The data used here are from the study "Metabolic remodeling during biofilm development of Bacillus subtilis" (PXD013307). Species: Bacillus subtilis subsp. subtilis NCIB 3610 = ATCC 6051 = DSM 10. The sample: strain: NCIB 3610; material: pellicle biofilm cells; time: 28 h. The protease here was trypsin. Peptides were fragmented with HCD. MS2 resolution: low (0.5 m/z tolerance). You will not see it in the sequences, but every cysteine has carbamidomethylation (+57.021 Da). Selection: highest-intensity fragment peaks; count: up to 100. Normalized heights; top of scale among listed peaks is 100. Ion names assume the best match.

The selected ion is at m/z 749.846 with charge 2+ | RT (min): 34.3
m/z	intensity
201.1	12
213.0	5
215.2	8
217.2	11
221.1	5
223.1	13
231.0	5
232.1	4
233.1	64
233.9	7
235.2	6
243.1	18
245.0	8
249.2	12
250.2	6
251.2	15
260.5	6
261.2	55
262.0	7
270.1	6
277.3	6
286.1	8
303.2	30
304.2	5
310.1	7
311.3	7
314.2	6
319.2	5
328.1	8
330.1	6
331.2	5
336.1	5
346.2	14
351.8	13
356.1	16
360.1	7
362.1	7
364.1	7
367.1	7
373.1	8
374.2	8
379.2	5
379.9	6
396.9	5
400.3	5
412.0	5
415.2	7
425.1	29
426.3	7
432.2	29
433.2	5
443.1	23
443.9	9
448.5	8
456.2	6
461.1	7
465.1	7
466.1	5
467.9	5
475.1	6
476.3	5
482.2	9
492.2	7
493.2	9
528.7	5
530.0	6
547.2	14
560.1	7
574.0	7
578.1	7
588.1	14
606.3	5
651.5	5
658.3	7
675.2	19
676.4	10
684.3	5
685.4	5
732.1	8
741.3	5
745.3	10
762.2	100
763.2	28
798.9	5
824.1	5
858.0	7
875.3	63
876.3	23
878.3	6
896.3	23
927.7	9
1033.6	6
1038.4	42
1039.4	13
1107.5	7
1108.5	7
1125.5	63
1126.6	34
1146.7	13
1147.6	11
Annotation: y2 = 303.2 | y3 = 432.2 | y4 = 547.2 | y5 = 675.2 | y6 = 762.2 | y7 = 875.3 | y8 = 1038.4 | y9 = 1125.5 | b2 = 261.2 | b3 = 374.2 | b4 = 461.1 | y2-NH3 = 286.1 | y3-NH3 = 415.2 | y5-NH3 = 658.3 | y6-NH3 = 745.3 | y9-H2O = 1107.5 | y9-NH3 = 1108.5 | y11-H2O++ = 676.4 | b2-H2O = 243.1 | b3-H2O = 356.1 | b4-H2O = 443.1 | b5-H2O = 606.3 | a2 = 233.1 | a3 = 346.2 | y6 13C = 763.2 | y7 13C = 876.3 | y8 13C = 1039.4 | y9 13C = 1126.6
Candidate sequences:
#1 EMLSYISQDEQR	almost certain
Modified residues: none
Formula: C62H99N17O24S
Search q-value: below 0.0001
From protein: Polyketide synthase PksN (pksN, O31782)
Protein positions: 1550-1561
Measured neutral mass: 1497.677 Da